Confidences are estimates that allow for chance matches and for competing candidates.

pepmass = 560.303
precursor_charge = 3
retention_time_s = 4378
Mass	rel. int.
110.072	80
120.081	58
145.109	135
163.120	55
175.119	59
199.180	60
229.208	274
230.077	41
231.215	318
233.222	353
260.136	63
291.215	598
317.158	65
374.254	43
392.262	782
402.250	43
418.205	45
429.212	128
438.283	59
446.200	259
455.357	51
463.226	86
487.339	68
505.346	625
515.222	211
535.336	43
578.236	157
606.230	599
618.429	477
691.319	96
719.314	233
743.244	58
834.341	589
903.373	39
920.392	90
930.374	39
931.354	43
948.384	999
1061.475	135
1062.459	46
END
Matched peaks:
291.215 y1 +K(itraq4)
392.262 y2 +T
505.346 y3 +L
618.429 y4 +L
260.136 b1 +(itraq4)-N(deam)
317.158 b2 +G
446.200 b3 +E
606.230 b4 +C(cam)
719.314 b5 +L
834.341 b6 +D
948.384 b7 +N
1061.475 b8 +I
374.254 y2-H2O
487.339 y3-H2O
930.374 b7-H2O
931.354 b7-NH3
418.205 a3
578.236 a4
691.319 a5
920.392 a7
230.077 internal DN
145.109 cleaved tag
What it could be: {"(itraq4)-N(deam)GEC(cam)LDNILLTK(itraq4)": "99%"}
Calculated mass: 1677.8851 Da; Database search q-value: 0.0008; Precursor neutral mass: 1677.887 Da; Order not shown by the fragments: none

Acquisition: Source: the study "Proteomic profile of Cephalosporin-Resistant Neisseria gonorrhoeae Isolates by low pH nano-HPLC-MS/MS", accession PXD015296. Sample species: Neisseria gonorrhoeae. Conditions of this sample: material: cells; medium: GC agar; time: 20 h growth; extract: whole-cell lysate, tryptic peptides; itraq channels: reference strain ATCC 49226 (114) and three cephalosporin-resistant clinical isolates (115, 116, 117). Digest: trypsin. Instrument used: Q Exactive.